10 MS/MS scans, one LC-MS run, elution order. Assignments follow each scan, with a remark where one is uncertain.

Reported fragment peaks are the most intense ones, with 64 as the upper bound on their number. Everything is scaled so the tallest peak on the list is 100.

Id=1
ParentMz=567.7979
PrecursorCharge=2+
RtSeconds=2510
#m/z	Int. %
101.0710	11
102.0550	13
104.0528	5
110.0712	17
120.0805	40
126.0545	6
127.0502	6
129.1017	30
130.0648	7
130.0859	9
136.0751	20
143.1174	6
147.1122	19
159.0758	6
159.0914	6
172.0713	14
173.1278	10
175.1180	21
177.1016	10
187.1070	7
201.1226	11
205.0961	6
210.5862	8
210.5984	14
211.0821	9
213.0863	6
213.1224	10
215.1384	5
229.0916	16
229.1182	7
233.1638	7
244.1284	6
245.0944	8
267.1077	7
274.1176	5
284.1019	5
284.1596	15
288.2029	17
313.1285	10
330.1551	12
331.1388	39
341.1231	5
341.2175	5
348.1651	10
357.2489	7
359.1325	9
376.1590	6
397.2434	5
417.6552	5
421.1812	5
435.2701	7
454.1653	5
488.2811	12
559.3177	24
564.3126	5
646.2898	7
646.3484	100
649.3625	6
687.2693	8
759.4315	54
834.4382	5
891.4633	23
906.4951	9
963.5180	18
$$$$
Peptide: GNGFISAAELR
Assignment confidence: 0.99
Formula: C49H79N15O16 | Calculated monoisotopic mass: 1133.5829 Da
Peak assignments: y1 = 175.1180 | y2 = 288.2029 | y4 = 488.2811 | y5 = 559.3177 | y6 = 646.3484 | y7 = 759.4315 | y8 = 906.4951 | y9 = 963.5180 | b2 = 172.0713 | b3 = 229.0916 | b4 = 376.1590 | b3-H2O = 211.0821 | b4-NH3 = 359.1325 | a4 = 348.1651 | SA internal = 159.0758 | IS-CO internal = 173.1278 | GF-CO internal = 177.1016 | IS internal = 201.1226 | GF internal = 205.0961 | Imm-E = 102.0550 | Imm-F = 120.0805

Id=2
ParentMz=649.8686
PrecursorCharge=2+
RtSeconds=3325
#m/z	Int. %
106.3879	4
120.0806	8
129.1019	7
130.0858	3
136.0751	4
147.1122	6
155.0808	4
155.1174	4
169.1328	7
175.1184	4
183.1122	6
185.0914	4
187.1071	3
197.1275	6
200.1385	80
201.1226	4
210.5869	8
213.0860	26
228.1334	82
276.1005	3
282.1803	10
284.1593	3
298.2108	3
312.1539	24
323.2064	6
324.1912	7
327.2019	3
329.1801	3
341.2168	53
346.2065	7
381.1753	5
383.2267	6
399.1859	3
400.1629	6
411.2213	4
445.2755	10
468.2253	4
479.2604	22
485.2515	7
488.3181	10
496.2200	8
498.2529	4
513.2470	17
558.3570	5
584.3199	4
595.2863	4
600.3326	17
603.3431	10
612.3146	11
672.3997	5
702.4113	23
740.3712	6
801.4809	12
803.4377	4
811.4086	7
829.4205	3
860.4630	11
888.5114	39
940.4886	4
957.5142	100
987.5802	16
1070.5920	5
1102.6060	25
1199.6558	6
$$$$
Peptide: VPDVSVVDLTVR
Assignment confidence: 0.99
Formula: C57H99N15O19 | Calculated monoisotopic mass: 1297.7242 Da | Protein match: Glyceraldehyde-3-phosphate dehydrogenase (LOC116300146, A0A6P8I9T7)
Peak assignments: y1 = 175.1184 | y4 = 488.3181 | y5 = 603.3431 | y6 = 702.4113 | y7 = 801.4809 | y8 = 888.5114 | y9 = 987.5802 | y10 = 1102.6060 | y11 = 1199.6558 | y11²⁺ = 600.3326 | b2 = 197.1275 | b3 = 312.1539 | b4 = 411.2213 | b5 = 498.2529 | b8 = 811.4086 | a2 = 169.1328 | a3 = 284.1593 | a4 = 383.2267 | PDVS internal = 399.1859

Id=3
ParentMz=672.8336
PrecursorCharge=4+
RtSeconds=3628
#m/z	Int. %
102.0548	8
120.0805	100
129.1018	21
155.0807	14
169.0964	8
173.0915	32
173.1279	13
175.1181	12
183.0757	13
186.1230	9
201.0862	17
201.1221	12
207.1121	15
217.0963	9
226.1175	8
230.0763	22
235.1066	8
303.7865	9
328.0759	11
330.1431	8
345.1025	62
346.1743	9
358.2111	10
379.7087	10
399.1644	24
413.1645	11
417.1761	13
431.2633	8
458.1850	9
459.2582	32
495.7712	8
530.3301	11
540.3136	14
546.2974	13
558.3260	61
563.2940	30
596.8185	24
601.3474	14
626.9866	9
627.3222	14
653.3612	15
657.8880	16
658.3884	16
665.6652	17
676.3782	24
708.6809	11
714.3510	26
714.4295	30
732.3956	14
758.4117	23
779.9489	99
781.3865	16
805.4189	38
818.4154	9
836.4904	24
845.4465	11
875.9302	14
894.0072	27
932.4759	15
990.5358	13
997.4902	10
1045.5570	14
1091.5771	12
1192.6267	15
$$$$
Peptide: EAFSLFDKDGDGTITTK(+57.02)ELGTVMR
Assignment confidence: 0.90
Formula: C116H186N30O41S | Calculated monoisotopic mass: 2687.3112 Da
Peak assignments: y1 = 175.1181 | y5 = 563.2940 | y6 = 676.3782 | y7 = 805.4189 | y8 = 990.5358 | y8²⁺ = 495.7712 | y9 = 1091.5771 | y9²⁺ = 546.2974 | y10 = 1192.6267 | y10²⁺ = 596.8185 | y11²⁺ = 653.3612 | y13²⁺ = 732.3956 | y15²⁺ = 818.4154 | y16²⁺ = 875.9302 | y17³⁺ = 626.9866 | y18²⁺ = 997.4902 | y19³⁺ = 714.3510 | b2 = 201.0862 | y14-NH3²⁺ = 781.3865 | b2-H2O = 183.0757 | b3-H2O = 330.1431 | b4-H2O = 417.1761 | a1 = 102.0548 | a2 = 173.0915 | GDG internal = 230.0763 | DGDG internal = 345.1025 | Imm-F = 120.0805 | y17³⁺ 13C = 627.3222

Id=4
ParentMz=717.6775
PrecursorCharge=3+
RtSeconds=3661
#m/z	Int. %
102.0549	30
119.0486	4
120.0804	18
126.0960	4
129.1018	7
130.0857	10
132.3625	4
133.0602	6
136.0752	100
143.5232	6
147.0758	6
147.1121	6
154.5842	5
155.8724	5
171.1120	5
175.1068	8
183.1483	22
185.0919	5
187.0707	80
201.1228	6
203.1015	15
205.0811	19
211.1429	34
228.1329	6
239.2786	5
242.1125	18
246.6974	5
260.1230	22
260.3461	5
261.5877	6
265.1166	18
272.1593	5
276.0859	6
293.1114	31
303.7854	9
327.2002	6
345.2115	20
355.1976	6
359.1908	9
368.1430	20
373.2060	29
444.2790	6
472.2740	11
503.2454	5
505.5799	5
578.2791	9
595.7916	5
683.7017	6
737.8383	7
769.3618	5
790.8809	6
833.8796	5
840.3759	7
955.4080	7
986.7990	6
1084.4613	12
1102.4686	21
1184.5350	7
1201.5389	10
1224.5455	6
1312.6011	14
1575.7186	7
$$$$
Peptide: TTGIVFDSGDGVSHTVPIYEG
Assignment confidence: 0.90
Formula: C95H143N23O34 | Calculated monoisotopic mass: 2150.0168 Da | Protein match: Actin, cytoplasmic-like (LOC116301916, A0A6P8IJM9)
Peak assignments: y2 = 205.0811 | y3 = 368.1430 | y5 = 578.2791 | y16²⁺ = 840.3759 | b2 = 203.1015 | b3 = 260.1230 | b4 = 373.2060 | b5 = 472.2740 | b15²⁺ = 737.8383 | y2-H2O = 187.0707 | y13-H2O = 1312.6011 | b2-H2O = 185.0919 | b3-H2O = 242.1125 | b4-H2O = 355.1976 | a2 = 175.1068 | a4 = 345.2115 | a5 = 444.2790 | GI internal = 171.1120 | PI-CO internal = 183.1483 | TV internal = 201.1228 | PI internal = 211.1429 | YE-CO internal = 265.1166 | TGI internal = 272.1593 | YE internal = 293.1114 | PIYE internal = 503.2454 | Imm-E = 102.0549 | Imm-F = 120.0804 | Imm-Y = 136.0752

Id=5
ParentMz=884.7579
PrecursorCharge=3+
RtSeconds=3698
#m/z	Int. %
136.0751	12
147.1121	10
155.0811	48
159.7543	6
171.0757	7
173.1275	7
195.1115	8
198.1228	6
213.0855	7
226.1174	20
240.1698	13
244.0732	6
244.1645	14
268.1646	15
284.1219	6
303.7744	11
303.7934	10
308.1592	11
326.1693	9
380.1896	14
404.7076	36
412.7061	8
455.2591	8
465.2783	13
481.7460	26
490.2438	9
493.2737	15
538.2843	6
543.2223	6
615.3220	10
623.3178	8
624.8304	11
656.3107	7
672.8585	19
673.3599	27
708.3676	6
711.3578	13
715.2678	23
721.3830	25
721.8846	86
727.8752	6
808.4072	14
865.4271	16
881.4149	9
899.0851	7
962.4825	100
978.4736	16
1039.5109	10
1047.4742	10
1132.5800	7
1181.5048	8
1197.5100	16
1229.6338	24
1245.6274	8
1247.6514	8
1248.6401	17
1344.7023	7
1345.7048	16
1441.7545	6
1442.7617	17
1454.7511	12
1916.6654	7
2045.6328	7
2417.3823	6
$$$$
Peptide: GDPGEMGAP(+15.99)GAAGLPGAPGLPGPPGPMGPR picked at isotope +1
Assignment confidence: 0.85
Formula: C114H179N33O36S2 | Calculated monoisotopic mass: 2650.2632 Da | Protein match: Cuticle collagen 1-like (LOC116299669, A0A6P8IDG1)
Peak assignments: y7 = 711.3578 | y8 = 808.4072 | y8²⁺ = 404.7076 | y9 = 865.4271 | y10 = 962.4825 | y10²⁺ = 481.7460 | y11²⁺ = 538.2843 | y12 = 1132.5800 | y13 = 1229.6338 | y13²⁺ = 615.3220 | y16 = 1454.7511 | y16²⁺ = 727.8752 | b8 = 715.2678 | b14 = 1197.5100 | PGA internal = 226.1174 | GLP internal = 268.1646 | PGE internal = 284.1219 | PGAPG internal = 380.1896 | PGAPGL internal = 493.2737 | PGEMGA internal = 543.2223

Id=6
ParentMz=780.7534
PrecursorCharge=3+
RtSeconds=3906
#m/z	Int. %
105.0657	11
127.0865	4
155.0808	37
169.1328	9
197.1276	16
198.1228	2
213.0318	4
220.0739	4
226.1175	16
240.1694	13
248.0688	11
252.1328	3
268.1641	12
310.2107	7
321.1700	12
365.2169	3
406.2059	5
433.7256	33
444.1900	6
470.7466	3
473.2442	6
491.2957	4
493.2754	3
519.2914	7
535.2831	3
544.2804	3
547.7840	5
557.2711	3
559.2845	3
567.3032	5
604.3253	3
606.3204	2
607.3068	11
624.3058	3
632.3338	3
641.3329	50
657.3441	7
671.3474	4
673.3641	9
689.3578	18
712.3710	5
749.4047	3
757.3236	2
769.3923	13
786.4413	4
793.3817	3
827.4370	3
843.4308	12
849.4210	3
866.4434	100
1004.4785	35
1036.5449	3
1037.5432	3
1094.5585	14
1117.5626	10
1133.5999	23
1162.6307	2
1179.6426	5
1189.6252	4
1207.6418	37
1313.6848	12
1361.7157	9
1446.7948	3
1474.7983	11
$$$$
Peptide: GPPGPP(+15.99)GLPGPPGLPGLPGAPAGPSGR
Assignment confidence: 0.65
Peak assignments: y5 = 473.2442 | y6 = 544.2804 | y7 = 641.3329 | y7²⁺ = 321.1700 | y8 = 712.3710 | y9 = 769.3923 | y10 = 866.4434 | y10²⁺ = 433.7256 | y12 = 1036.5449 | y13 = 1133.5999 | y13²⁺ = 567.3032 | y17²⁺ = 749.4047 | b2 = 155.0808 | b3 = 252.1328 | b5 = 406.2059 | b8 = 689.3578 | b10 = 843.4308 | b12 = 1037.5432 | b13 = 1094.5585 | b14 = 1207.6418 | b16 = 1361.7157 | b17 = 1474.7983 | y7-NH3 = 624.3058 | y10-NH3 = 849.4210 | b8-H2O = 671.3474 | b14-H2O = 1189.6252 | a2 = 127.0865 | a14 = 1179.6426 | a17 = 1446.7948 | PGA internal = 226.1175 | GLP internal = 268.1641 | LPGP internal = 365.2169 | PGLPGA internal = 493.2754 | PGPPGL internal = 519.2914 | PGPP(+15.99)GL internal = 535.2831

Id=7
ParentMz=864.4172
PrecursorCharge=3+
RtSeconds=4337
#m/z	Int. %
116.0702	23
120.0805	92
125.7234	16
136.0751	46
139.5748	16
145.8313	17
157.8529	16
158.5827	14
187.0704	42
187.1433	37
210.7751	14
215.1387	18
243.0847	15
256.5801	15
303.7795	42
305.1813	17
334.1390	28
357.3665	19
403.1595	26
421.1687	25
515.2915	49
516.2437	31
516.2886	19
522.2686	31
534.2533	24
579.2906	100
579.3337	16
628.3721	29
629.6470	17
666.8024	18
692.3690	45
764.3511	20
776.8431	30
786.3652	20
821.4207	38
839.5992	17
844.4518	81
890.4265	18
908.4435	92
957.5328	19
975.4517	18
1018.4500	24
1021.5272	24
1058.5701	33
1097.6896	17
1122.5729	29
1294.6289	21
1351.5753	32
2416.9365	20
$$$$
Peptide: DAFSLFDKDGDGTVTISELGTVM(+15.99)R picked at isotope +1
Assignment confidence: 0.90
Formula: C111H176N28O41S | Calculated monoisotopic mass: 2589.2268 Da | Protein match: Calmodulin-like (LOC116305663, A0A6P8IVY9)
Peak assignments: y4 = 522.2686 | y5 = 579.2906 | y6 = 692.3690 | y7 = 821.4207 | y8 = 908.4435 | y9 = 1021.5272 | y10 = 1122.5729 | b2 = 187.0704 | b3 = 334.1390 | b4 = 421.1687 | b5 = 534.2533 | y5-CH4SO = 515.2915 | y6-CH4SO = 628.3721 | y8-CH4SO = 844.4518 | y8-H2O = 890.4265 | y9-CH4SO = 957.5328 | b4-H2O = 403.1595 | b5-H2O = 516.2437 | b13-H2O = 1351.5753 | b15-NH3²⁺ = 776.8431 | TI-CO internal = 187.1433 | TI internal = 215.1387 | Imm-F = 120.0805

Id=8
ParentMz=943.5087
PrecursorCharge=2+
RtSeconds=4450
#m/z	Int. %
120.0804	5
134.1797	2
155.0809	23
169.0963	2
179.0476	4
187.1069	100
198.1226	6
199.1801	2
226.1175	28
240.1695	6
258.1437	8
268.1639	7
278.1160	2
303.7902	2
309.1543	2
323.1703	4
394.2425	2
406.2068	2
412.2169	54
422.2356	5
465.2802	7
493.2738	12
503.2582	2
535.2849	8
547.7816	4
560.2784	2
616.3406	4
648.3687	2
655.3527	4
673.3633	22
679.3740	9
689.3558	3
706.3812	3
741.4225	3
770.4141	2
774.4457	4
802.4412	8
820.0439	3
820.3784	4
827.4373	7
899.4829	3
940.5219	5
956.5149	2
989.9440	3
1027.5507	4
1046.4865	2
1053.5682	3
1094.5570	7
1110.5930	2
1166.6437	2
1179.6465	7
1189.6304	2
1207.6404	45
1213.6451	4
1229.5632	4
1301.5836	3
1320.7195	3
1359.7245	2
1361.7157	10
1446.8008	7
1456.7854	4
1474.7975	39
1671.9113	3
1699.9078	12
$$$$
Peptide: GPPGPPGLPGPPGLPGLPGSPA
Assignment confidence: 0.85
Formula: C88H136N22O24 | Calculated monoisotopic mass: 1885.0098 Da | Protein match: Collagen alpha-1(IX) chain-like (LOC116296641, A0A6P8I6A9)
Peak assignments: y2 = 187.1069 | y14 = 1213.6451 | b2 = 155.0809 | b4 = 309.1543 | b5 = 406.2068 | b6 = 503.2582 | b7 = 560.2784 | b8 = 673.3633 | b9 = 770.4141 | b10 = 827.4373 | b20 = 1699.9078 | y2-H2O = 169.0963 | b8-H2O = 655.3527 | a20 = 1671.9113 | PGL internal = 268.1639 | PGLPG internal = 422.2356

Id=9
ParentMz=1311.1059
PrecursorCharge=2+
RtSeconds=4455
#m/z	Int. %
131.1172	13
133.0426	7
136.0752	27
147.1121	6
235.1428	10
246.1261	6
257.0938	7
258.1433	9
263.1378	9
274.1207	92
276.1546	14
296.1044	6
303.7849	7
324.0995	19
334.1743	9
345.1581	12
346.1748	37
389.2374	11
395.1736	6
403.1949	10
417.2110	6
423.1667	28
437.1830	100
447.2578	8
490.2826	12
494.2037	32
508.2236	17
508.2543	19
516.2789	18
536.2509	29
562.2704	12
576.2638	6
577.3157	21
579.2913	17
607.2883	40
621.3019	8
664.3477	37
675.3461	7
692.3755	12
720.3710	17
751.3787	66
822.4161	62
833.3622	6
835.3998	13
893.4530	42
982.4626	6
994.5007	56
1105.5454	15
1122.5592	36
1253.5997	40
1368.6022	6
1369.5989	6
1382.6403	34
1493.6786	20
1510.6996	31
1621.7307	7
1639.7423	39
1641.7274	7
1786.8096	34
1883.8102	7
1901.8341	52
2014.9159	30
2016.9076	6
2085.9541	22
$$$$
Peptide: no peptide assigned

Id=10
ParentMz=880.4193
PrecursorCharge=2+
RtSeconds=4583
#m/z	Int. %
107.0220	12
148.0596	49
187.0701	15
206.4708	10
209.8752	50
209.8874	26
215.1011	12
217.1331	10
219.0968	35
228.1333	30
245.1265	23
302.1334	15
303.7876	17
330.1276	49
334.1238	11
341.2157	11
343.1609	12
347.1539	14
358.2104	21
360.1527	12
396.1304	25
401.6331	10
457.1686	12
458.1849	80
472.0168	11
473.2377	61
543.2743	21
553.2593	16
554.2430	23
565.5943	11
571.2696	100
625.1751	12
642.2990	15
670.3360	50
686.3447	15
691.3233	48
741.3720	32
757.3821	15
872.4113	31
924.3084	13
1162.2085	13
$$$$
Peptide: DDVQLVAVNDPFLDAE
Assignment confidence: 0.99
Formula: C77H118N18O29 | Calculated monoisotopic mass: 1758.8312 Da | Protein match: Glyceraldehyde-3-phosphate dehydrogenase (LOC116300146, A0A6P8I9T7)
Peak assignments: y1 = 148.0596 | y2 = 219.0968 | y3 = 334.1238 | y6 = 691.3233 | b3 = 330.1276 | b4 = 458.1849 | b5 = 571.2696 | b6 = 670.3360 | b7 = 741.3720 | b5-H2O = 553.2593 | b5-NH3 = 554.2430 | a3 = 302.1334 | a5 = 543.2743 | DA internal = 187.0701 | DV internal = 215.1011 | PF-CO internal = 217.1331 | VQ internal = 228.1333 | PF internal = 245.1265 | VQL internal = 341.2157 | DVQ internal = 343.1609 | PFL internal = 358.2104 | DPF internal = 360.1527 | DPFL internal = 473.2377

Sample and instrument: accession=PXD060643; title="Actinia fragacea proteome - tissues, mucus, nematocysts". The sample analysed here came from Actinia fragacea. For digestion, trypsin was used. Which instrument and fragmentation? Q Exactive HF and HCD.